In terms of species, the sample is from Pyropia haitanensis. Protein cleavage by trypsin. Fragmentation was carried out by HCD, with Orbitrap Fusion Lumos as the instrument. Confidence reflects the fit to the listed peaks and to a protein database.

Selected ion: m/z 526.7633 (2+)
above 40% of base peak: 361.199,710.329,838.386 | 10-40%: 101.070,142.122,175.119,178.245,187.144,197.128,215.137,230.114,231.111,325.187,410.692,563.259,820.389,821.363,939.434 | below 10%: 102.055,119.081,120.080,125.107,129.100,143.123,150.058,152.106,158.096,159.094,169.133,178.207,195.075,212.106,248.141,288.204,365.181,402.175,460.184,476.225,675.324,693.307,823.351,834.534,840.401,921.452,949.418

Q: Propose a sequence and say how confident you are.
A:
1. LTQFSDWR | almost certain, 99%

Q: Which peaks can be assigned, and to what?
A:
101.070 Q immonium
120.080 F immonium
159.094 W immonium
175.119 y1
187.144 a2
197.128 b2-H2O
215.137 b2
230.114 int TQ
325.187 b3-H2O
361.199 y2
410.692 y6-H2O^2+
476.225 y3
563.259 y4
693.307 y5-NH3
710.329 y5
821.363 y6-NH3
838.386 y6
939.434 y7